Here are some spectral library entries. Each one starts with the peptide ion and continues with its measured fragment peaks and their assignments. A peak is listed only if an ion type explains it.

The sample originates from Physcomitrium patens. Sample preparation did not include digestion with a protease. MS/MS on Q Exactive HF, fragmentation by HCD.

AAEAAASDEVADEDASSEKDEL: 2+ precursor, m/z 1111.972
201.086 12 int(AE)
272.124 55 b3
325.150 19 b4-H2O
343.161 55 b4
386.203 14 a5
396.187 17 b5-H2O
414.198 59 b5
485.236 42 b6
504.267 24 y4
572.267 16 b7
633.308 15 y5
720.341 22 y6
807.372 35 y7
816.337 27 b9
878.410 26 y8
915.405 24 b10
993.436 28 y9
1122.477 25 y10
1237.506 52 y11
1308.542 100 y12
1407.609 42 y13
1518.644 10 y14-H2O
1536.654 24 y14
1651.679 37 y15
1738.711 78 y16
1809.747 56 y17
1880.784 24 y18
How sure: 0.99